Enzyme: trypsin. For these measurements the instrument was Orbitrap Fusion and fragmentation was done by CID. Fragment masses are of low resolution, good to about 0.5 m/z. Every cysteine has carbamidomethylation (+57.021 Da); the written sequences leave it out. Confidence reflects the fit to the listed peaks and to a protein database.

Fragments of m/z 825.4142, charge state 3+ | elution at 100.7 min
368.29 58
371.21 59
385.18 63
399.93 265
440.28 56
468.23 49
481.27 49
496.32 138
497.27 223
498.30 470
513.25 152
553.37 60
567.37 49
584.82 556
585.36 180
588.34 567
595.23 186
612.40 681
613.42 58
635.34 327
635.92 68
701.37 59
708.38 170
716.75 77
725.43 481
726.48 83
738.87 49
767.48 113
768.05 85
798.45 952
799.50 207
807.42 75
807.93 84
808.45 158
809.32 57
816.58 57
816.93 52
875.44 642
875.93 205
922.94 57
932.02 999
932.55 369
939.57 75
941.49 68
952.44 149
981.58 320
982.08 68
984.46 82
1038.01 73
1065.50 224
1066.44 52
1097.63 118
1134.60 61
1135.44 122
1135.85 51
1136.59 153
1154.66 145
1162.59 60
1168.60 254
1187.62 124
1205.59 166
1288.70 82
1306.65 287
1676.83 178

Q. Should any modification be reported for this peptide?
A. No, there is none to report.

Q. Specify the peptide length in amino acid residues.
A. The peptide is 23 residues long.

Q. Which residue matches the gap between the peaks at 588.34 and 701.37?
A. Peak-to-peak difference 113.03; matches leucine or isoleucine (L/I), residue mass 113.08.

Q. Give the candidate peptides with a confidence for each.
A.
1. GDNILVLTDTYTPSGEPLPTNTR (99%)

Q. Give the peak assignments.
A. y5 588.34, y6 701.37, y7 798.45, y7(2+) 399.93, y9 984.46, y11 1168.60, y11(2+) 584.82, y12(2+) 635.34, y13(2+) 716.75, y14(2+) 767.48, y16(2+) 875.44, y17(2+) 932.02, y18(2+) 981.58, y19(2+) 1038.01, b5 513.25, b6 612.40, b7 725.43, b9 941.49, b11 1205.59, b12 1306.65, b16 1676.83, y17-H2O(2+) 922.94, b5-NH3 496.32, b6-NH3 595.23, b8-H2O 808.45, b11-H2O 1187.62, b12-H2O 1288.70, b6 13C 613.42, b7 13C 726.48, y7 13C 799.50, b8-H2O 13C 809.32

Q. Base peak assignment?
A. The peak at m/z 932.02 is assigned to y17(2+), which represents the last 17 residues (LTDTYTPSGEPLPTNTR), charge 2+.

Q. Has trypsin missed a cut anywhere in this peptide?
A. There are none.

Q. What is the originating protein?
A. Glutamine synthetase (AB1Y20_018970, A0AB34JR10), residues 117 to 139.

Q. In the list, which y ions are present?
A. y5, y6, y7, y9, y11, y12, y13, y14, y16, y17, y18 and y19.